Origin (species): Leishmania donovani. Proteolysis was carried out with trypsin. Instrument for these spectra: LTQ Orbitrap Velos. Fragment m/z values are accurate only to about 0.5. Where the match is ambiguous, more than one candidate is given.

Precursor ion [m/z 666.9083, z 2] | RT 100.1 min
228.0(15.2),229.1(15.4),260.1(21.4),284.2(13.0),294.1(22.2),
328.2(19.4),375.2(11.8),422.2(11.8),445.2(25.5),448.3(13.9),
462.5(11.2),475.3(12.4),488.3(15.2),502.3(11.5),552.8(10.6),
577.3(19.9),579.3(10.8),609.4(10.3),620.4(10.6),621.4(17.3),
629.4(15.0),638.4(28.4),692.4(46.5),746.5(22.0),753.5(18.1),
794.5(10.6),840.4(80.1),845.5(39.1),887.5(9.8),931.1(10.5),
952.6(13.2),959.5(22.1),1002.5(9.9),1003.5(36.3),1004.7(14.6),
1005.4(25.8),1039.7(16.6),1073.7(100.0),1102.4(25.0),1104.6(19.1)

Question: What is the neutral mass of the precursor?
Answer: (m/z − 1.00728) × 2 = 1331.802 Da.

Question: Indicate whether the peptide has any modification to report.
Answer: No.

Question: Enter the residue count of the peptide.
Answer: Peptide length = 11 residues.

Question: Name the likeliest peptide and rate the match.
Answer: HRPEIIVIDLK
Reliability: 99%
Other candidates: none

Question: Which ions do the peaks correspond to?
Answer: 260.1 is y2, 294.1 is b2, 375.2 is y3, 488.3 is y4, 502.3 is b4-18, 746.5 is b6, 845.5 is b7, 1039.7 is y9, 1073.7 is b9

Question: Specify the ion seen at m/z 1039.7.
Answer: The peak at m/z 1039.7 is assigned to y9, which represents the last 9 residues (PEIIVIDLK), charge 1+.

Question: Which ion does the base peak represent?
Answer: The annotation at m/z 1073.7 is b9, which stands for the first 9 residues (HRPEIIVID), charge 1+.